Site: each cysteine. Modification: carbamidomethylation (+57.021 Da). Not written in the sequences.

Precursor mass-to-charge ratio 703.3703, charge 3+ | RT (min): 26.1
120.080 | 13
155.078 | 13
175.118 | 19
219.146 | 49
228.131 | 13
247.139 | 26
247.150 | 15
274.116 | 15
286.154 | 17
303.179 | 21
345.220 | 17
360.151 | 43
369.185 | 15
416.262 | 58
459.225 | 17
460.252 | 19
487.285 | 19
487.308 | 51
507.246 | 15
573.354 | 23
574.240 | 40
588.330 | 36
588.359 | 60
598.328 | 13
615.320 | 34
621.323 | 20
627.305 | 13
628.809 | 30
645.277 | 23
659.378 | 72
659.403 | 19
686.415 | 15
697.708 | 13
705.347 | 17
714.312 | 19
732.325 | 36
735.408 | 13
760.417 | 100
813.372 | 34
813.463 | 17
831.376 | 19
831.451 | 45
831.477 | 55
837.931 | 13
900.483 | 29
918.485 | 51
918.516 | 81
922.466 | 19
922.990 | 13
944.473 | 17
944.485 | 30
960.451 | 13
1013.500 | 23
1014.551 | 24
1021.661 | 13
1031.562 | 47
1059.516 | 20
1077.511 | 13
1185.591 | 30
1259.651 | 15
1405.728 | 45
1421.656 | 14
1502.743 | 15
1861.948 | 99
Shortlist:
1. FVPFDVDASVLSATATAIQR (prob. 99%)
Chemical formula: C95H150N24O30
Monoisotopic mass: 2107.0950 Da
Error: -2.8 ppm
Intensity explained: 61%
Measured neutral mass: 2107.089 Da
Order not fixed by the main ion series: F1-V2, P3-V6, D7-V10
Interpreted peaks: 120.08 (immonium F), 175.12 (y1), 219.15 (a2), 247.14 (b2), 286.15 (y2-NH3), 303.18 (y2), 360.15 (internal PFD), 416.26 (y3), 459.23 (internal VPFD), 487.31 (y4), 574.24 (internal PFDVD), 588.36 (y5), 621.32 (y18^3+), 645.28 (internal PFDVDA), 659.38 (y6), 697.71 (precursor-NH3^3+), 705.35 (b6), 760.42 (y7), 813.46 (y8-H2O), 831.48 (y8), 900.48 (y9-H2O), 918.52 (y9), 922.47 (y18-H2O^2+), 922.99 (y18-NH3^2+), 960.45 (b9-H2O), 1014.55 (y10-NH3), 1031.56 (y10), 1059.52 (b10-H2O), 1077.51 (b10), 1259.65 (b12-H2O), 1502.74 (b15-H2O), 1861.95 (y18)

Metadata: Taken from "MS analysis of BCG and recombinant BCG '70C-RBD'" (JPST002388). Recorded for this sample: organism: Mycobacterium bovis BCG; medium: Sauton medium; extract: SDS-PAGE gel band, in-gel trypsin digest. The proteins had been digested by trypsin. Instrument used: TripleTOF 5600.